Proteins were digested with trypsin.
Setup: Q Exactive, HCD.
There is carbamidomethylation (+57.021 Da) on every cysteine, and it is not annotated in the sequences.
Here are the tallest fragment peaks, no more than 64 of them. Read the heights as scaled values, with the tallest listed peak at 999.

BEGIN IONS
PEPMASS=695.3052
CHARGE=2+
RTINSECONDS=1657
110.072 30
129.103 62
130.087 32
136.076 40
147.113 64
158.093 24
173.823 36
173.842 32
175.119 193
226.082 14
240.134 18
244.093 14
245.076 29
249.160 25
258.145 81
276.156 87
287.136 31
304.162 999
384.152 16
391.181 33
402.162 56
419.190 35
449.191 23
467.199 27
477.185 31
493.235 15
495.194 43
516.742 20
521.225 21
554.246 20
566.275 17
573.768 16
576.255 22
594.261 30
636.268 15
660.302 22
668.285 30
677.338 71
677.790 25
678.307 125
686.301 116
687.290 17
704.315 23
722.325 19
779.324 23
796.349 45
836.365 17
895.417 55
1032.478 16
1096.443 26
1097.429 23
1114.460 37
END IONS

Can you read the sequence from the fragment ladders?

A precursor at m/z 695.3052 with charge 2+ means a neutral mass of 1388.596 Da.

The y-ion series, read from the C-terminus, with a start of 19.018 (water plus a proton):
y1 147.113: +128.095 = K
y2 276.156: +129.043 = E
y3 391.181: +115.025 = D
y4 554.246: +163.065 = Y
y5 668.285: +114.039 = N
y6 796.349: +128.064 = Q
y7 895.417: +99.068 = V
y8 1032.478: +137.061 = H
From the last y ion to the whole peptide (MH+): 357.13 = an unresolved gap

Starting from a proton (1.007), the b series reads from the N-terminus:
b2 244.093: +243.086 = possibly D + Q, or E + N, or G + W
b4 495.194: +251.101 = possibly H + N
b5 594.261: +99.067 = V
b6 722.325: +128.064 = Q
b7 836.365: +114.040 = N
b9 1114.460: +278.095 = possibly D + Y, or F + M, or M + M(+15.99)
From the end of the b ladder to the whole peptide (MH+, less water): 257.13 = possibly A + W, or E + K, or R + T

b 244.093 plus y 1032.478 differs from the neutral mass plus two protons by 114.04 = N

That gives [243.086]NHVQNYDEK; these steps do not settle the rest.

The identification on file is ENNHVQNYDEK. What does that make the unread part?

The gap of 243.086 is EN, calculated 243.086.
Peptide mass: 1388.596 Da (calculated).

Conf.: confident
Fragment ions:
147.113  y1
276.156  y2
391.181  y3
554.246  y4
668.285  y5
796.349  y6
895.417  y7
1032.478  y8
516.742  y8^2
573.768  y9^2
244.093  b2
495.194  b4
594.261  b5
722.325  b6
836.365  b7
1114.460  b9
129.103  y1-H2O
130.087  y1-NH3
258.145  y2-H2O
779.324  y6-NH3
226.082  b2-H2O
477.185  b4-H2O
576.255  b5-H2O
704.315  b6-H2O
1096.443  b9-H2O
1097.429  b9-NH3
467.199  a4
686.301  precursor-H2O^2
110.072  immonium H
136.076  immonium Y